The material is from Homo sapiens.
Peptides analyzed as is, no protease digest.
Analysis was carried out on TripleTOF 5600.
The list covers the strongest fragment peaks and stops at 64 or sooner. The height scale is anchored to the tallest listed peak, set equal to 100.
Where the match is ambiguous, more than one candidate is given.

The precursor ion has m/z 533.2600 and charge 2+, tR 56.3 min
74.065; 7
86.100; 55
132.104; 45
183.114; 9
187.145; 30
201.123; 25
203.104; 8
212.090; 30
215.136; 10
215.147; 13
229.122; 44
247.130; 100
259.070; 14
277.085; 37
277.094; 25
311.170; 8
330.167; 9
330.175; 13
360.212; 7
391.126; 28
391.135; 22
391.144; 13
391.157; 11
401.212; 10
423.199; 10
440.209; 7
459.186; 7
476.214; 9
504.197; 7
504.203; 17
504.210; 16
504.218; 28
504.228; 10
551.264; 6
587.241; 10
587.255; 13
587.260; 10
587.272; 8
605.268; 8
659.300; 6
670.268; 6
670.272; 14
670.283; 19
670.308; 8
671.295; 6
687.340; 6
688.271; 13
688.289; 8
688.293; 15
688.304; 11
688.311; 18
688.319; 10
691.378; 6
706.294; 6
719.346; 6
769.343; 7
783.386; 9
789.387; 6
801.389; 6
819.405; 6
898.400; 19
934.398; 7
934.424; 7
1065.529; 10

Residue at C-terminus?
Residue: leucine or isoleucine (L/I).

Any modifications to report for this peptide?
Yes, the peptide is modified: oxidation on M1.

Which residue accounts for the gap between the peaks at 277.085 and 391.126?
The step is 114.041; asparagine (N) has residue mass 114.043 and matches it.

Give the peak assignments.
y2 247.130, y1 132.104, y2-H2O 229.122, b2 277.085, b3 391.126, b4 504.210, b6-H2O 688.293, b2-H2O 259.070, b5-H2O 587.255, p 1065.529, TLD internal 330.167, a4 476.214, b5 605.268, b8 934.424, b4-CH4SO 440.209, y3 360.212, b7 819.405, b7-H2O 801.389, b6 706.294

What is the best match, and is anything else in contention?
1) M(ox)ENLTTLDL (confidence 98%)

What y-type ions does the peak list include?
y1, y2 and y3.